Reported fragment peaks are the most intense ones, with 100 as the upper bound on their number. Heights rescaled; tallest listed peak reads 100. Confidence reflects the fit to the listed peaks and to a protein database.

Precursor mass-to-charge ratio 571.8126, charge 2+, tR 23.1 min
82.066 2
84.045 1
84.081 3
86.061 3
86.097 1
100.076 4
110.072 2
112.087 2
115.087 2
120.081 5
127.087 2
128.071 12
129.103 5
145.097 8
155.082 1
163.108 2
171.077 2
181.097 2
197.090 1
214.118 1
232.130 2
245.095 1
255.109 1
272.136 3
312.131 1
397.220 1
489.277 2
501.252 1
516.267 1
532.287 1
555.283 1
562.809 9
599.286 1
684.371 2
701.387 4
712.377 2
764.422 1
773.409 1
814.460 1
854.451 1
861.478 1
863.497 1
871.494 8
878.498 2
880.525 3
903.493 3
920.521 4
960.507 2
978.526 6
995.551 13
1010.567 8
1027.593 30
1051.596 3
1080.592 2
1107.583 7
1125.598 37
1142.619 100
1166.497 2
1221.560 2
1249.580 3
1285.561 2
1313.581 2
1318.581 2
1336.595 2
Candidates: {"DRGIKGHRGF": "99%"}
Chemical formula: C49H79N19O13; Calculated monoisotopic mass: 1141.6105 Da; Matched intensity: 56%; Bond coverage: 7 of 9; Protein match: Collagen alpha-1(I) chain (COL1A1, P02452); Protein positions: 1104-1113; Precursor neutral mass: 1141.611 Da; Stretches of unproven order: G3-I4, K5-G6
Peak assignments: y4 516.27, y6 701.39, y8 871.49, y9 1027.59, b2 272.14, b7 764.42, b8 920.52, b9++ 489.28, y9-NH3 1010.57, b2-NH3 255.11, b3-NH3 312.13, b8-NH3 903.49, b9-NH3 960.51, parent-H2O++ 562.81, parent 1142.62, imm K-NH3 84.08, imm L/I 86.10, imm H 110.07, imm R-NH3 112.09, imm F 120.08

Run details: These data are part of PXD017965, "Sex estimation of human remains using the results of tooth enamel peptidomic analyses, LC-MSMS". The material is from Homo sapiens. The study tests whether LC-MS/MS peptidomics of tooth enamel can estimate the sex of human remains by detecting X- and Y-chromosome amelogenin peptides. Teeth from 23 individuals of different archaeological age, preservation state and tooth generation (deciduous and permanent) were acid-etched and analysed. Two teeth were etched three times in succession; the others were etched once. Recorded for this sample: material: tooth enamel (archaeological remains). Peptides analyzed as is, no protease digest. Acquisition was done on Q Exactive.